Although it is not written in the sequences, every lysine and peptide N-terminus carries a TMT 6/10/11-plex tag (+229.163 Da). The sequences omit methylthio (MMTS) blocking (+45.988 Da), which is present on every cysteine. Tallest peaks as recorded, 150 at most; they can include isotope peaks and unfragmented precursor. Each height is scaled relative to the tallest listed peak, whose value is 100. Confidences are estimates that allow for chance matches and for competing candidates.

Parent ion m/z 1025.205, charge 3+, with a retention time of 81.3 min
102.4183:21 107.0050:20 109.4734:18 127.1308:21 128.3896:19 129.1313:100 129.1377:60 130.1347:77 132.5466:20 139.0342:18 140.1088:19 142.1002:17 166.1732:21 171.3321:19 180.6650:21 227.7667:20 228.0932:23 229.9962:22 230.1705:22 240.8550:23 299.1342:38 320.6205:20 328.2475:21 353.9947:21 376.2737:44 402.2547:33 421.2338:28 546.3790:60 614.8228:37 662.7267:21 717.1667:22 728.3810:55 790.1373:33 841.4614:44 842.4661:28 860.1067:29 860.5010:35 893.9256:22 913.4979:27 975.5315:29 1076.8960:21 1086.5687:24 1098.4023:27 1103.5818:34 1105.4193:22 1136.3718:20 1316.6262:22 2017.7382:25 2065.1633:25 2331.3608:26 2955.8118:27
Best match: TAYYLASQTMVDNLGLQDGQEGIK
ID confidence: strong, 90%
Competing matches: none close
Mods: only the fixed ones
Calculated monoisotopic mass: 3072.5843 Da
Bonds covered: 8 of 23
Protein match: Enoyl-CoA hydratase domain-containing protein 3, mitochondrial (ECHDC3, U3KPM4)
Residues: 286-309
Neutral mass: 3072.593 Da
Order taken from the database: T1-A2, A6-L16, G19-E21, G22-I23
Marked peaks: tag reporter = 127.1308 | tag reporter = 129.1313 | tag reporter = 129.1377 | tag reporter = 130.1347 | cleaved tag = 230.1705 | y1 = 376.2737 | b2 = 402.2547 | y3 = 546.3790 | b4 = 728.3810 | b5 = 841.4614 | b5 13C = 842.4661 | y6 = 860.5010 | y7 = 975.5315 | y8-NH3 = 1086.5687 | y8 = 1103.5818

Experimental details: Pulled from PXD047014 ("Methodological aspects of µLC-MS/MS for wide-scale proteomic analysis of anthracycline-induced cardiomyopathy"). The biological source of the sample is Oryctolagus cuniculus. The study tests whether microflow LC-MS/MS can replace nanoflow LC-MS/MS for deep TMT-based proteomics, applied to rabbit left ventricular myocardium from severe daunorubicin-induced cardiomyopathy. Three daunorubicin-treated and three saline control rabbits were TMT-labelled, pooled, and analysed after 1D or 2D (high-pH fractionation) separation. Conditions of this sample: strain: New Zealand White; material: left ventricular myocardium; tmt channels: daunorubicin-treated and saline control, 3 animals each. Proteolysis was carried out with trypsin. The fragmentation method was HCD, and the measurements were made on Q Exactive.